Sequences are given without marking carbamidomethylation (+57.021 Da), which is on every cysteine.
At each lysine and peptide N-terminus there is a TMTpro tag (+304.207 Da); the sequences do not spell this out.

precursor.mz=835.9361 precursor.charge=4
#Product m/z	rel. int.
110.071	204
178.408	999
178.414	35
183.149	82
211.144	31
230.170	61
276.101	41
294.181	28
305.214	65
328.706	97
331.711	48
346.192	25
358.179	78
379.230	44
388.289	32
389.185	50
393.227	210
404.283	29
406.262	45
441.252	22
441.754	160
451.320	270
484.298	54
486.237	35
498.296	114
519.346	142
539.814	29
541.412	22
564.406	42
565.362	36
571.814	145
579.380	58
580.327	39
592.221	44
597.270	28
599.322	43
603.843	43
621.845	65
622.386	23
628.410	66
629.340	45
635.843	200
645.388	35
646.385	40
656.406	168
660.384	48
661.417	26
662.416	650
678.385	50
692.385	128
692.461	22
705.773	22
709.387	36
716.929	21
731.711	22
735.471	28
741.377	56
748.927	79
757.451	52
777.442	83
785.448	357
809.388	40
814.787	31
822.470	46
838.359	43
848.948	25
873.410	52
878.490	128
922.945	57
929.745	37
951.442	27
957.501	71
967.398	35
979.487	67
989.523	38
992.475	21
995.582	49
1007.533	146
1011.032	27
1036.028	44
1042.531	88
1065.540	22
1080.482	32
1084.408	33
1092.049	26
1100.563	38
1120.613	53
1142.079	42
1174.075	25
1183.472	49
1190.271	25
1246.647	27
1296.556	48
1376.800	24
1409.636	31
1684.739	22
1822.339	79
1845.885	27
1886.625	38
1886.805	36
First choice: TLHEPIM[Oxidation]QLLVEDEDHLETDPNK (99%)
Error: -0.0 ppm; Share of listed intensity explained: 59%; Cleavages seen: 19 of 22; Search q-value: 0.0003; Source protein: GTPase-activating protein and VPS9 domain-containing protein 1 (GAPVD1, Q14C86); Protein's organism: Homo sapiens; Neutral mass: 3339.715 Da; Termini: one end was not made by the enzyme; Residues whose order the peaks leave open: E12-D15
Assigned peaks:
imm H 110.071
internal PI-CO 183.149
internal PI 211.144
internal M[Oxidation]Q 276.101
intact tag 305.214
b3++ 328.706
y3++ 331.711
internal PIM[Oxidation] 358.179
internal IM[Oxidation]Q 389.185
b4++ 393.227
b1 406.262
b5++ 441.754
y1 451.320
internal PIM[Oxidation]Q 486.237
b6++ 498.296
b2 519.346
y2 565.362
b7++ 571.814
internal PIM[Oxidation]QL 599.322
a3 628.410
y8++ 629.340
b8++ 635.843
y3-NH3 645.388
b3 656.406
y3 662.416
b9++ 692.385
b10++ 748.927
a4 757.451
y4 777.442
b4 785.448
y12++ 873.410
y5 878.490
y13++ 922.945
y14++ 979.487
y6-H2O 989.523
b6 995.582
y6 1007.533
y15++ 1036.028
b15++ 1042.531
y7 1120.613

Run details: Species: Homo sapiens. Experimental condition: strain: HCT116; material: cell lysate; extract: soluble fraction after 48-58 °C heat gradient; multiplexed treatments: water control, O-acetyl-ADP-ribose, ADP-ribose, nicotinamide, NAD, AMP (1 mM each). The peptides result from digestion with trypsin. Note that the data were acquired on Orbitrap Fusion Lumos with HCD fragmentation.